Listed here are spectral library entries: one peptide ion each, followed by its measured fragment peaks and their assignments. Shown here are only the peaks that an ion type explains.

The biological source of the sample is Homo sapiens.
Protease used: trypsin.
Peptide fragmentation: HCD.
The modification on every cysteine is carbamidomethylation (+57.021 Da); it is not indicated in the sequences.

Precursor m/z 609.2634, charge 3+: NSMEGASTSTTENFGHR
129.066	17	internal GA
171.077	18	internal ST-H2O
174.087	45	a2
175.119	23	y1
189.087	15	internal ST
202.082	46	b2
233.095	7	internal ME-CO
240.098	23	internal EGA-H2O
258.108	13	internal EGA
261.090	12	internal ME
312.178	15	y2
315.112	15	b3-H2O
316.094	13	b3-NH3
318.112	15	internal MEG
333.124	30	b3
369.197	41	y3
481.226	13	y8 2+
516.270	28	y4
524.743	13	y9 2+
575.267	17	y10 2+
618.786	26	y11 2+
630.312	59	y5
673.808	7	y13-H2O 2+
682.816	33	y13 2+
683.316	34	y13 2+ isotope
738.327	26	y14-H2O 2+
747.336	38	y14 2+
759.352	50	y6
812.856	22	y15 2+
860.400	86	y7
961.452	78	y8
1048.482	100	y9
1149.526	53	y10
1236.566	39	y11
1364.612	16	y13
Estimated probability: 0.99

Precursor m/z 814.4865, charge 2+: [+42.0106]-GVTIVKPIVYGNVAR
136.078	4	immonium Y
175.121	5	y1
187.147	2	internal TI-CO
199.111	5	b2
201.126	4	internal VT
215.142	4	internal TI
228.173	4	internal VK
282.148	24	b3-H2O
300.159	23	b3
385.250	2	a4
395.234	39	b4-H2O
413.245	24	b4
494.792	3	y9 2+
512.316	8	b5
516.298	2	y5
550.326	2	y10-NH3 2+
558.837	9	y10 2+
608.370	1	y11 2+
679.366	4	y6
715.438	3	y13 2+
778.433	5	y7
891.514	3	y8
988.571	100	y9
1116.666	24	y10
1215.738	17	y11
1328.814	3	y12
Estimated probability: 0.99